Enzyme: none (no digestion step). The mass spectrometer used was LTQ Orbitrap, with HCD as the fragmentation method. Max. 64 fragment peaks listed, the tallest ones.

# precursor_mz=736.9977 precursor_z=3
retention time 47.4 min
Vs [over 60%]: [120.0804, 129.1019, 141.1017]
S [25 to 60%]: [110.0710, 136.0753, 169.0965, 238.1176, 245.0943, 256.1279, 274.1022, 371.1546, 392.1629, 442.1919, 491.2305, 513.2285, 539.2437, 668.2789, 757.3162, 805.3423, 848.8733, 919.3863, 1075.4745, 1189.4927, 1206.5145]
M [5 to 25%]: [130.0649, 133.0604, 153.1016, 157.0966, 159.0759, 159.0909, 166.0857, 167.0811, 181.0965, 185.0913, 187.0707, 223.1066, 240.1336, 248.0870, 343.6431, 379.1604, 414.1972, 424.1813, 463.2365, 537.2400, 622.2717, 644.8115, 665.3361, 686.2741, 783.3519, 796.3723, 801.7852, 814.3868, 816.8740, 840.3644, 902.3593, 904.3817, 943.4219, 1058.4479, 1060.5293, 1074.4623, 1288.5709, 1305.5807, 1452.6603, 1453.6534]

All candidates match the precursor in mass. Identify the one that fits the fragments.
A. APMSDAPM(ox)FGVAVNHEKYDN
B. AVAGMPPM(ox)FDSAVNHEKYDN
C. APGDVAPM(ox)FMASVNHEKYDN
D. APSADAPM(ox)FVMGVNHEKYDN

Answer: D
Series b and y, matched ions: 7 for A, 6 for B, 7 for C and 16 for D.

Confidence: secure, 98%
Explained peaks:
  110.07 immonium H
  120.08 immonium F
  129.10 internal GV-CO
  133.06 y1
  136.08 immonium Y
  141.10 a2
  157.10 internal GV
  159.08 internal SA
  167.08 internal PS-H2O
  169.10 b2
  185.09 internal PS
  187.07 internal AD
  238.12 b3-H2O
  245.09 internal PM(ox)
  248.09 y2
  256.13 b3
  274.10 internal SAD
  371.15 internal PSAD
  392.16 internal PM(ox)F
  414.20 a5
  424.18 b5-H2O
  442.19 b5
  491.23 internal PM(ox)FV
  513.23 b6
  539.24 y4
  622.27 internal PM(ox)FVM
  757.32 b8
  805.34 y6
  816.87 y14-CH4SO(2+)
  840.36 y14-NH3(2+)
  848.87 y14(2+)
  902.36 y7-NH3
  904.38 b9
  919.39 y7
  1058.45 y9-NH3
  1075.47 y9
  1189.49 y10-NH3
  1206.51 y10
  1305.58 y11
  1452.66 y12
  1453.65 y12+i